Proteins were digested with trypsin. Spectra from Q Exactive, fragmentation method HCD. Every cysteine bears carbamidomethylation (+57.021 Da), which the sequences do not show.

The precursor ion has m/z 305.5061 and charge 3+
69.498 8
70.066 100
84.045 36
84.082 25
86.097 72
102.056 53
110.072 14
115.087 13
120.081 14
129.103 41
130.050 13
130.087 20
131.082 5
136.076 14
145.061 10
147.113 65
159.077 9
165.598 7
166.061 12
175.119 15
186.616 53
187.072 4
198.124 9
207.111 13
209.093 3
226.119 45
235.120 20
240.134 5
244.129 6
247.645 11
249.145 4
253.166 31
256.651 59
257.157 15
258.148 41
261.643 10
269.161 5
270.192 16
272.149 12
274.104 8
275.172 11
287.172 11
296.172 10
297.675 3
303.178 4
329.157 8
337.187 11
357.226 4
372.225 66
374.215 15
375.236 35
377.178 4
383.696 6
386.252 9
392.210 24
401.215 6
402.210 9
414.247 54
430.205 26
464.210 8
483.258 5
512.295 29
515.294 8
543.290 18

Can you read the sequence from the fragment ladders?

Converting the precursor at m/z 305.5061 (3+) to neutral mass gives 913.496 Da.

y-ion series, C-terminus onward, starting at 19.018 (water plus a proton):
y1 147.113: +128.095 = K
y2 275.172: +128.059 = Q
y3 372.225: +97.053 = P
Going from the last y ion to the whole peptide (MH+): 542.28 = residues not identified by this step

The b ladder begins at 1.007 (a proton) and is read from the N-terminus:
b2 270.192: +269.185 = possibly L/I + R (order not shown)
b3 357.226: +87.034 = S
b4 414.247: +57.021 = G
b5 543.290: +129.043 = E
Taking water and the last b ion from MH+ leaves 353.20 = residues not identified by this step

Result: <gap 269.185>SGEPQK, incomplete where a mass is shown.

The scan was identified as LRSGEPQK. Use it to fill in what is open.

269.185 = LR (calculated 269.185)
The whole peptide comes to 913.498 Da, against 913.496 measured.

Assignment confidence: high, 99%
Identified fragments: 70.066 = imm(P) | 84.045 = imm(E-18) | 84.082 = imm(K-17) | 86.097 = imm(L/I) | 102.056 = imm(E) | 129.103 = y(1)-18 | 130.087 = y(1)-17 | 145.061 = internal SG | 147.113 = y(1) | 159.077 = internal GE-28 | 186.616 = y(3)^2+ | 187.072 = internal GE | 198.124 = internal PQ-28 | 226.119 = internal PQ | 253.166 = b(2)-17 | 258.148 = y(2)-17 | 270.192 = b(2) | 272.149 = b(5)^2+ | 274.104 = internal SGE | 275.172 = y(2) | 357.226 = b(3) | 372.225 = y(3) | 386.252 = a(4) | 392.210 = y(7)-18^2+ | 401.215 = y(7)^2+ | 414.247 = b(4) | 430.205 = internal RSGE | 483.258 = y(4)-18 | 515.294 = a(5) | 543.290 = b(5)